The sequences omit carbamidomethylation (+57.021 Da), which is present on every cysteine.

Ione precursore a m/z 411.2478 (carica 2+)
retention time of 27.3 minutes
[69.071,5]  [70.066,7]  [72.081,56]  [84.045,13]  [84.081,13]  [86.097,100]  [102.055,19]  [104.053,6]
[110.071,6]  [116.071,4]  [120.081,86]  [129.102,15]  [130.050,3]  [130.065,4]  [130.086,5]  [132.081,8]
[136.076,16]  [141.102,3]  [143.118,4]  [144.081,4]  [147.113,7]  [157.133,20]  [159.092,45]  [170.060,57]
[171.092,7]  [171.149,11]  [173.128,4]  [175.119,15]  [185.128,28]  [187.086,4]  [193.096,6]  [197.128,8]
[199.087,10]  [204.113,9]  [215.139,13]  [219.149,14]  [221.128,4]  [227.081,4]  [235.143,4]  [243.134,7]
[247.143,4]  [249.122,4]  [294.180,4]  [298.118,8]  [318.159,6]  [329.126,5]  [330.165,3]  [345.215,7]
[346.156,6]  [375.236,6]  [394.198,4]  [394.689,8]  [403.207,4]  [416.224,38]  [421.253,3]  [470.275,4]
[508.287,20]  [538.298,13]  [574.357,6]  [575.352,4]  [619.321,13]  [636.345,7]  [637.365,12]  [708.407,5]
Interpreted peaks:
mz,ion
72.081,immonium V
86.097,immonium L/I
136.076,immonium Y
157.133,a2
175.119,y1
185.128,b2
375.236,y3
538.298,y4
637.365,y5
708.407,y6
Proposed sequence: IAVYLSR
Chance of being right: 0.98
Modifications: none
Calculated mass: 820.4807 Da
Cleavages seen: 5 of 6
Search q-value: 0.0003
Taxon: Psylliodes chrysocephalus
Neutral mass: 820.481 Da
Order taken from the database: L5-S6

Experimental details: Sample source (organism): Psylliodes chrysocephalus. Sample details: material: whole body, adult females (pool of 4). The digest was prepared with trypsin. Mass spectrometer Q Exactive, fragmentation HCD.